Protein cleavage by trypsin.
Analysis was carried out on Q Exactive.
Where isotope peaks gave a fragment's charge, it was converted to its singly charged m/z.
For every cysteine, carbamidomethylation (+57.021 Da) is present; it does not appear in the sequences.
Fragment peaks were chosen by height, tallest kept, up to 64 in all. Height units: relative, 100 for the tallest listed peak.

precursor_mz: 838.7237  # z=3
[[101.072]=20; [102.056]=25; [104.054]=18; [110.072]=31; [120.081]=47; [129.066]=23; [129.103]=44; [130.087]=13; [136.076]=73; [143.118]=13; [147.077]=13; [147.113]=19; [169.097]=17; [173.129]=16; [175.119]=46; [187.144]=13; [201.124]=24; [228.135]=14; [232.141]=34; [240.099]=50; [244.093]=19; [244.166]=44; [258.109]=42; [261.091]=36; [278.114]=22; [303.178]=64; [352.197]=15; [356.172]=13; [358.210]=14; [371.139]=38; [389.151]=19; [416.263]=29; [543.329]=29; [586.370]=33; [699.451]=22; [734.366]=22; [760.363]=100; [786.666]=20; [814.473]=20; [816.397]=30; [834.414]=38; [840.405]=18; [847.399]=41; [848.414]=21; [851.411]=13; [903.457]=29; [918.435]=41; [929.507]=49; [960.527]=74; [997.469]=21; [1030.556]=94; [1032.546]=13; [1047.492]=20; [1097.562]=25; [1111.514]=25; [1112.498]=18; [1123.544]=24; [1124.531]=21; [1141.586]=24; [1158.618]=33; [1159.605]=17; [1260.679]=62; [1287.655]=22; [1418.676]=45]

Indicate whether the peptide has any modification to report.
No reportable modification.

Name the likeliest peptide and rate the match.
FAHYTTIYNIENEASPSSMNPK, 0.99

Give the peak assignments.
760.363: y7; 136.076: immonium Y; 120.081: immonium F; 244.166: y2; 129.103: y1-H2O; 918.435: y9; 847.399: y8; 834.414: b7; 110.072: immonium H; 816.397: b7-H2O; 102.056: immonium E; 1111.514: b9; 997.469: b8; 1047.492: y10; 147.113: y1; 104.054: immonium M; 358.210: y3; 356.172: b3; 130.087: y1-NH3

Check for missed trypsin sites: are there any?
Zero missed sites.

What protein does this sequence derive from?
Pab1p-dependent poly(A) ribonuclease subunit, putative (Tb11.01.5540, Q382E0), residues 123 to 144.